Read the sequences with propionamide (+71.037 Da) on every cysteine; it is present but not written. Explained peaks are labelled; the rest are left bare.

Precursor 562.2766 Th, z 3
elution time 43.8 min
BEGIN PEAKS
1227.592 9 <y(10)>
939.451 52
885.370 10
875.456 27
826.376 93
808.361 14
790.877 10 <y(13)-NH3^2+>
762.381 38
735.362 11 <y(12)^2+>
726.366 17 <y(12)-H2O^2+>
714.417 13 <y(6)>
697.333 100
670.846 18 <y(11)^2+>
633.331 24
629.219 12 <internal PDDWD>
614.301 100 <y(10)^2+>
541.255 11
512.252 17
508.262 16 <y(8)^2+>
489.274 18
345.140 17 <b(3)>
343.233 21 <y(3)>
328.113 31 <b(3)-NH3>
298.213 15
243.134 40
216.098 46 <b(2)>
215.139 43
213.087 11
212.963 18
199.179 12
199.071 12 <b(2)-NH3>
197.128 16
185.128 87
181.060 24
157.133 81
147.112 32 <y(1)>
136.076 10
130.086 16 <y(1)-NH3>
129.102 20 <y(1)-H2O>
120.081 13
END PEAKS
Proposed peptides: {"SQELPDDWDKQPVK": "secure"}
Modifications: none; Mass error: -1.4 ppm; Share of listed intensity explained: 34%; Bonds covered: 7 of 13; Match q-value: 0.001; From protein: Protein disulfide-isomerase (P4HB, P05307); Observed mass: 1683.808 Da

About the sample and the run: The sample derives from Bos taurus. Sample conditions: strain: German Holstein; material: kidney cortex and medulla; medium: total mixed ration, 15% crude protein. The digestion used trypsin. Instrument | Q Exactive HF.